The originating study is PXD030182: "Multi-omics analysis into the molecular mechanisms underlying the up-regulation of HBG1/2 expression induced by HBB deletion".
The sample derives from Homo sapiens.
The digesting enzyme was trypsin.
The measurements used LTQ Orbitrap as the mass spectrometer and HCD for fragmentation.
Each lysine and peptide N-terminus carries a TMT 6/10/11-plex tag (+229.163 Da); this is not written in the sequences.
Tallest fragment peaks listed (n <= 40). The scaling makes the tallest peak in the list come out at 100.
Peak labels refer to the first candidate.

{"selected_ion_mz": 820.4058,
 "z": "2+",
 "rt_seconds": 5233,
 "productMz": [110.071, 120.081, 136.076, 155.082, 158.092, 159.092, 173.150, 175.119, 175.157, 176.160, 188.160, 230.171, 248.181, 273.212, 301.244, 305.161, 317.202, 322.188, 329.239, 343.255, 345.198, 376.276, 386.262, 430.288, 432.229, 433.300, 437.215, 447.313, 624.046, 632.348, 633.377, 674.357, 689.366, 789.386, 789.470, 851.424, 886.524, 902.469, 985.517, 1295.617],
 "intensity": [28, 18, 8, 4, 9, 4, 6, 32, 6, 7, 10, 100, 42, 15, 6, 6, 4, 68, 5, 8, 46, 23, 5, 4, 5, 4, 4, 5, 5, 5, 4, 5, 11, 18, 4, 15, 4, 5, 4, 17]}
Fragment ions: 175.119 y1, 322.188 y2, 437.215 y3, 851.424 y7, 1295.617 y11, 345.198 b1, 432.229 b2, 674.357 b4, 789.386 b5, 902.469 b6, 158.092 y1-NH3, 305.161 y2-NH3, 317.202 a1, 120.081 imm F, 230.171 whole tag
Putative peptide: N(deam)SLEDLTAEDFR [0.99]
Molecular formula: C67[13C]4H111N16[15N]O27; Monoisotopic mass: 1638.7940 Da; Mass error: +1.9 ppm; Explained intensity: 61%; Bonds covered: 8 of 11; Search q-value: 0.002; Observed mass: 1638.797 Da; Stretches of unproven order: L3-E4, T7-E9